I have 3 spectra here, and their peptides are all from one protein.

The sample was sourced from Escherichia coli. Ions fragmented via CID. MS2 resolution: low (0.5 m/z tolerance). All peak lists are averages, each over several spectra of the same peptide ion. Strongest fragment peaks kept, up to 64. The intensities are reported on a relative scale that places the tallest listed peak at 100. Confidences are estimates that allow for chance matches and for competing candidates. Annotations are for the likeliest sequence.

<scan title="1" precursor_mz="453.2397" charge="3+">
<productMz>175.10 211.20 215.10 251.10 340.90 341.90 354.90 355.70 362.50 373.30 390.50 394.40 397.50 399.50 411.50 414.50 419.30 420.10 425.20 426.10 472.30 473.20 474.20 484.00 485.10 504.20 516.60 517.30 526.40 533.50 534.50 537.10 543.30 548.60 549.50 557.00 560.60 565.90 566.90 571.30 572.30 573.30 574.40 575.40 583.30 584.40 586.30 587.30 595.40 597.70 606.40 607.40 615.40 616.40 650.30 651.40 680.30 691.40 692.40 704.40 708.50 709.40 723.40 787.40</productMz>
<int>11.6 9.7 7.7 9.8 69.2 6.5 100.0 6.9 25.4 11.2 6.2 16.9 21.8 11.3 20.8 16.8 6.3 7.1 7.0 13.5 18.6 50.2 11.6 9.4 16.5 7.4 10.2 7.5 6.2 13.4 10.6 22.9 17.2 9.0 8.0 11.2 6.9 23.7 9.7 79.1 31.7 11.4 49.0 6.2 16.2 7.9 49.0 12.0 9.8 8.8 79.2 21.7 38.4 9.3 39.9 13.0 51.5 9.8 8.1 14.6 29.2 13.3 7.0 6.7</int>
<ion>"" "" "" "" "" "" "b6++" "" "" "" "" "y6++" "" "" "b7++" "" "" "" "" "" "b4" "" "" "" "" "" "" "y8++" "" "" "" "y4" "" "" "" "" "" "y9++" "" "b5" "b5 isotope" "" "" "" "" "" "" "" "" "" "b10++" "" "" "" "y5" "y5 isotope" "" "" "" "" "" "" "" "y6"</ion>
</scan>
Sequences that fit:
1. ARPFVHIM(ox)QDK (near certain)

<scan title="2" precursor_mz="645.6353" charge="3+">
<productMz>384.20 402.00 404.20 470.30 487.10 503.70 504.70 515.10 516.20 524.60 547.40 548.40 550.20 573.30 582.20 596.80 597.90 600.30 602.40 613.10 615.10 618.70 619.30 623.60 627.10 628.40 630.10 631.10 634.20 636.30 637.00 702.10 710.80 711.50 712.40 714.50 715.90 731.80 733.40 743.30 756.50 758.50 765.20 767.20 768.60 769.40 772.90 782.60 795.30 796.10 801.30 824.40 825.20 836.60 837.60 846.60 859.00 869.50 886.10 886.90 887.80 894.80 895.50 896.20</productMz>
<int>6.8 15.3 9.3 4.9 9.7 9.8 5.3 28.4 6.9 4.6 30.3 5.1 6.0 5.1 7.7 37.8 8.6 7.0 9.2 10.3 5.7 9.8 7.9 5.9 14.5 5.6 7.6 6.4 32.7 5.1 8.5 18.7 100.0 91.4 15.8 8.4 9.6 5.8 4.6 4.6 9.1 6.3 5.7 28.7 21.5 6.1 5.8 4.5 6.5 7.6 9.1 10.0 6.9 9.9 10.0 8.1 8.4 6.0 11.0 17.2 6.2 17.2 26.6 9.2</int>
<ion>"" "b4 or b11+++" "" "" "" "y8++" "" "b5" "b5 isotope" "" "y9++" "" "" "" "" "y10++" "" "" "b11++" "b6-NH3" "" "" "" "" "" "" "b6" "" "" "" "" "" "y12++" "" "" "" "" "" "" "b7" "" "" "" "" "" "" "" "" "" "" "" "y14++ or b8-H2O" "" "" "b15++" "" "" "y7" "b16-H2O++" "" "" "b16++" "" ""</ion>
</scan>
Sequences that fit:
1. C(pyrocam)GSNIDLVSHHEEVLDK (near certain)

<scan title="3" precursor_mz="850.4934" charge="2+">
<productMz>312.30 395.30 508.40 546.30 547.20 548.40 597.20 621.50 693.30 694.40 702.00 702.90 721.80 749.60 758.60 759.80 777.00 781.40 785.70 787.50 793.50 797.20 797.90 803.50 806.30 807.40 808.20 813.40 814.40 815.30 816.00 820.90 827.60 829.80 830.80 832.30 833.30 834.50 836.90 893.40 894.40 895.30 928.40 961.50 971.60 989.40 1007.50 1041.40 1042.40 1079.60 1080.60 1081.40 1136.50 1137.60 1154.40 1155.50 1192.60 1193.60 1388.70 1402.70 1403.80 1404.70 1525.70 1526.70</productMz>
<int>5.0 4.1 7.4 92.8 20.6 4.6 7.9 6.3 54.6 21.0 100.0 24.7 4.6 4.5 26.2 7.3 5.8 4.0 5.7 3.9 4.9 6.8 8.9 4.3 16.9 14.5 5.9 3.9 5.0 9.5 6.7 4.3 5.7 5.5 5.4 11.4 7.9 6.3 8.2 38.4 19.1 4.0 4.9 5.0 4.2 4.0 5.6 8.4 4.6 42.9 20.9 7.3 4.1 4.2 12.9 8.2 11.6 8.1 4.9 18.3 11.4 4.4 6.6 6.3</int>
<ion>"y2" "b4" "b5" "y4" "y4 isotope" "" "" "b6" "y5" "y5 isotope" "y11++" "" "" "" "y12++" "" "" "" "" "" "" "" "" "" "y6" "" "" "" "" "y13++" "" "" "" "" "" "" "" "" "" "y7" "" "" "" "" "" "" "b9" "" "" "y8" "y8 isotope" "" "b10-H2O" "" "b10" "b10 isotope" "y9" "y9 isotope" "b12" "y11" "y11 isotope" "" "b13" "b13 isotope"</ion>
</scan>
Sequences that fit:
1. AILPILWSLFPHHR (near certain)

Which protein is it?
Bifunctional glutathionylspermidine synthetase/amidase (gss, P0AES0).

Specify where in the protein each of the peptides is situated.
ARPFVHIMQDK (378-388), AILPILWSLFPHHR (499-512), CGSNIDLVSHHEEVLDK (539-555).

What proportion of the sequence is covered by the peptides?
The coverage comes to 42 of 619 residues, or 7%.